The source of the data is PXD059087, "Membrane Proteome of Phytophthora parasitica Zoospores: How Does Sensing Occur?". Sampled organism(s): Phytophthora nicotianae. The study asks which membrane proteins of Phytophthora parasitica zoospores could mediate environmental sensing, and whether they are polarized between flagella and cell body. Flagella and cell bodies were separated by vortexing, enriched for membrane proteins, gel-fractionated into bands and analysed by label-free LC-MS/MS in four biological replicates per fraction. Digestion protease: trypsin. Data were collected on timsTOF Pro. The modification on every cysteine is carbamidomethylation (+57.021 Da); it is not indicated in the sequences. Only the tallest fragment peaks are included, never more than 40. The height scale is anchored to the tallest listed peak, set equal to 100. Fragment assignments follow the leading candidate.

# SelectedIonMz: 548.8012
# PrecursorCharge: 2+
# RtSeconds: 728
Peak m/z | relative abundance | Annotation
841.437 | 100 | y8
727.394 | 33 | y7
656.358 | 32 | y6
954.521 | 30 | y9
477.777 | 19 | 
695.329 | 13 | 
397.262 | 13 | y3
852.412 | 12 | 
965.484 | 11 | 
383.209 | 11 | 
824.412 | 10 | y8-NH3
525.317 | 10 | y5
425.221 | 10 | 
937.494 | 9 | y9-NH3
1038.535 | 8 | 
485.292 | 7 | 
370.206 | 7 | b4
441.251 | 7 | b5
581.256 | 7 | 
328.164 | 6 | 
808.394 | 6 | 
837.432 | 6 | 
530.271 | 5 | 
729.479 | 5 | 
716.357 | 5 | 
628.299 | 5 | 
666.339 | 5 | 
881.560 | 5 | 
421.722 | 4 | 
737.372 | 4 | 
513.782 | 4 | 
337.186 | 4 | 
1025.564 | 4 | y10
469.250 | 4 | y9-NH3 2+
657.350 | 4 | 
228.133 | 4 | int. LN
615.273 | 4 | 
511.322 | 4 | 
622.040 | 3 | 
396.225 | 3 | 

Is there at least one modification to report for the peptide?
No, none to report.

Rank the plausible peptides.
1) AALNAMGAHIK	0.99

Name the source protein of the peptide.
EF-hand domain-containing protein (L917_13535, W2KQ49), residues 117 to 127; number of other genes with the same peptide: 2.

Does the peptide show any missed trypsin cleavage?
No missed sites.

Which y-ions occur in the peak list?
y3, y5, y6, y7, y8, y9 and y10.